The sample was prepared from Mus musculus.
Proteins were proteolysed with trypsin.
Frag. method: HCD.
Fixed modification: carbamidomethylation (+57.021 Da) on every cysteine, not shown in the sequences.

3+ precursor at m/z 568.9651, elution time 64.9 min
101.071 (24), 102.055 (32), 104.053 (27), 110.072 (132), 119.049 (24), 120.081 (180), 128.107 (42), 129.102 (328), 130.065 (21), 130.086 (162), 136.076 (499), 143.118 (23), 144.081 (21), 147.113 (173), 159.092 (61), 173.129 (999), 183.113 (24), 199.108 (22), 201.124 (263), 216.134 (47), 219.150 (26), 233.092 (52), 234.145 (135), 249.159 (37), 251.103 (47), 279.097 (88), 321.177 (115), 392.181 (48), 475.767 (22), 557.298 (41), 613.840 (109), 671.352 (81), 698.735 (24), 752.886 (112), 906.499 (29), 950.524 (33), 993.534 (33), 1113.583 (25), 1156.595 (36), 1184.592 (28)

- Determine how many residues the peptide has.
  15 amino acid residues.

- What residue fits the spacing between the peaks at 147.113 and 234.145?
  The spacing of 87.032 matches serine (S), whose residue mass is 87.032.

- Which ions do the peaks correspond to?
  129.102  y1-H2O
130.086  y1-NH3
136.076  imm(Y)
147.113  y1
173.129  a2
183.113  b2-H2O
201.124  b2
216.134  y2-H2O
234.145  y2
251.103  internal YD-CO
279.097  internal YD
321.177  y3
392.181  internal LYD
475.767  y9^2
557.298  y10^2
613.840  y11^2
671.352  y12^2
752.886  y13^2
950.524  y9
1113.583  y10

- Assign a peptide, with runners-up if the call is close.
  SLYDLYTRTTGLSSK (confidence 0.99)

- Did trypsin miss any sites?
  Cleavage was missed after R8, for a total of 1.

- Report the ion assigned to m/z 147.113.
  At m/z 147.113: y1, corresponding to the last residue (K), charge 1+.